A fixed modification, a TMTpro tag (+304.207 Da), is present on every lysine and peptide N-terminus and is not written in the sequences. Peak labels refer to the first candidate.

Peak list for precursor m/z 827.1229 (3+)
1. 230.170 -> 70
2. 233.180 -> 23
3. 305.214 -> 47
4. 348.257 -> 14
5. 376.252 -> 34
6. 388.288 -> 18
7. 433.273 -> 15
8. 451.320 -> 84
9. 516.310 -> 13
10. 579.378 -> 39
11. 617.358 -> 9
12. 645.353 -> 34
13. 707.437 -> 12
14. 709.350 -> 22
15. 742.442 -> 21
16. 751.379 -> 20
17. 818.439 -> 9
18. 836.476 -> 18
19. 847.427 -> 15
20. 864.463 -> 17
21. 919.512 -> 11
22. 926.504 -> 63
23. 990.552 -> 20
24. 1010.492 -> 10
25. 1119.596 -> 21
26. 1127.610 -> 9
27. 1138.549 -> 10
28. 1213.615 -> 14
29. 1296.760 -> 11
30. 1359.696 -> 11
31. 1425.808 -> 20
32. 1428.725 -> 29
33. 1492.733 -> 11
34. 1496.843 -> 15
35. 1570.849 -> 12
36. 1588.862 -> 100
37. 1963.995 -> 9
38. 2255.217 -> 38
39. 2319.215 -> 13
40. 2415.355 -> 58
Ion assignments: 451.320 = y1 +K, 579.378 = y2 +Q, 707.437 = y3 +Q, 836.476 = y4 +E, 751.379 = b4, 864.463 = b5 +L, 1296.760 = b6 +K, 1425.808 = b7 +E, 1496.843 = b8 +A, 919.512 = y5-CH4SO, 990.552 = y6-CH4SO, 1119.596 = y7-CH4SO, 305.214 = tag ion
Candidates, best first:
* ETSELKEAM[Oxidation]EQQK (0.99)
Mods: oxidation on M9
Bonds covered: 9 of 12
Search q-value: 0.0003
Organism: Mus musculus

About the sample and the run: The sample material stems from Mus musculus. Recorded for this sample: strain: C57BL/6J; genotype: wild type; mixed in run: ages 6, 15, 24 and 30 months. Enzymatic digestion was performed using trypsin. MS instrument: Orbitrap Fusion Lumos.